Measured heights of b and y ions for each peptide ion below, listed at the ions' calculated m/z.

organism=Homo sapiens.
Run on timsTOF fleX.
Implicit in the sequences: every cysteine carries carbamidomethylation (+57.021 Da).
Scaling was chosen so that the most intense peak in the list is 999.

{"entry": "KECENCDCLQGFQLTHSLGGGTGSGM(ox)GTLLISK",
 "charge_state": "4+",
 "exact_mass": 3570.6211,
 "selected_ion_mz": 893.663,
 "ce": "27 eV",
 "ions": {"234.145": [718, "y2"],"460.313": [708, "y4"],"468.265": [843, "y9++"],"540.292": [864, "y11++"],"669.250": [677, "b10++"],"878.502": [999, "y8"],"1016.031": [94, "y21++"],"1079.577": [635, "y11"],"1275.544": [406, "b23++"]}}

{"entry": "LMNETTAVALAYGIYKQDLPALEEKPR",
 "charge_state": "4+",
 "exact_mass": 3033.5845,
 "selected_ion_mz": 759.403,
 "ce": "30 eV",
 "ions": {"245.132": [550, "b2"],"359.175": [367, "b3"],"470.267": [980, "y8++"],"488.217": [614, "b4"],"529.309": [522, "y4"],"589.265": [440, "b5"],"658.352": [486, "y5"],"690.313": [770, "b6"],"761.350": [816, "b7"],"771.436": [458, "y6"],"793.930": [651, "y13++"],"850.473": [944, "y14++"],"860.418": [550, "b8"],"878.983": [733, "y15++"],"939.526": [678, "y8"],"991.998": [183, "b18++"],"996.033": [999, "y17++"],"1044.539": [513, "b10"],"1088.094": [605, "y19++"],"1137.628": [669, "y20++"],"1167.637": [312, "y10"],"1223.671": [284, "y22++"],"1274.194": [770, "y23++"],"1295.695": [532, "y11"],"1338.716": [440, "y24++"]}}

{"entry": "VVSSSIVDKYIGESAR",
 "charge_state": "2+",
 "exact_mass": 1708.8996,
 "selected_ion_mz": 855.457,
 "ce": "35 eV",
 "ions": {"519.252": [329, "y5"],"573.324": [776, "b6"],"787.420": [646, "b8"],"795.400": [752, "y7"],"923.495": [646, "y8"],"1038.521": [588, "y9"],"1137.590": [999, "y10"],"1337.706": [341, "y12"]}}

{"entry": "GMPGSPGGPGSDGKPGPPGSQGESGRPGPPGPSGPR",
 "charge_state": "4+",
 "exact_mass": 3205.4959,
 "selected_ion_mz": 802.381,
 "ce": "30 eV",
 "ions": {"430.175": [805, "b5"],"584.250": [999, "b7"],"764.405": [134, "y8"],"918.479": [492, "y10"],"997.404": [492, "b12"],"1012.998": [850, "y22++"],"1182.521": [537, "b14"],"1312.134": [134, "y29++"]}}

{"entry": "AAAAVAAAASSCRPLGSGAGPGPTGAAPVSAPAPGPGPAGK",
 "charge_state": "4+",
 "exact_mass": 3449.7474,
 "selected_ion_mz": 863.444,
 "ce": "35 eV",
 "ions": {"214.119": [281, "b3"],"275.171": [205, "y3"],"285.156": [419, "b4"],"384.224": [219, "b5"],"424.735": [299, "y10++"],"455.261": [223, "b6"],"460.253": [321, "y11++"],"526.298": [277, "y6"],"597.336": [250, "b8"],"601.830": [999, "y14++"],"637.349": [263, "y15++"],"668.373": [357, "b9"],"680.373": [245, "y8"],"751.410": [245, "y9"],"755.405": [214, "b10"],"785.394": [397, "b18++"],"800.428": [352, "y19++"],"820.912": [339, "b19++"],"848.462": [410, "y10"],"849.423": [294, "b20++"],"877.465": [196, "y21++"],"897.949": [312, "b21++"],"905.976": [245, "y22++"],"919.500": [357, "y11"],"926.460": [250, "b22++"],"1006.532": [89, "y12"],"1013.521": [299, "y25++"],"1025.510": [370, "b24++"],"1042.032": [192, "y26++"],"1054.021": [352, "b25++"],"1089.540": [241, "b26++"],"1105.600": [134, "y13"],"1125.058": [334, "b27++"],"1158.568": [58, "b13"],"1173.585": [334, "b28++"],"1202.653": [170, "y14"],"1255.621": [134, "b14"],"1302.153": [40, "b31++"],"1569.780": [45, "b18"]}}

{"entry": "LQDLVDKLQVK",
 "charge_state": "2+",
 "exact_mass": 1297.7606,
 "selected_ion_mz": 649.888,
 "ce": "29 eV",
 "ions": {"242.150": [900, "b2"],"357.177": [999, "b3"],"470.261": [735, "b4"],"615.419": [462, "y5"],"684.356": [289, "b6"],"730.446": [74, "y6"],"812.451": [99, "b7"],"829.514": [413, "y7"],"942.598": [91, "y8"],"1053.594": [347, "b9"],"1057.625": [413, "y9"],"1152.662": [438, "b10"],"1185.684": [74, "y10"]}}

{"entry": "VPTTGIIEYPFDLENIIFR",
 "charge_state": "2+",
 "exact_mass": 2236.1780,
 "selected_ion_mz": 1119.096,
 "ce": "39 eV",
 "ions": {"197.128": [114, "b2"],"435.271": [619, "y3"],"456.245": [557, "b5"],"569.329": [632, "b6"],"662.398": [961, "y5"],"682.413": [999, "b7"],"811.456": [379, "b8"],"974.519": [139, "b9"]}}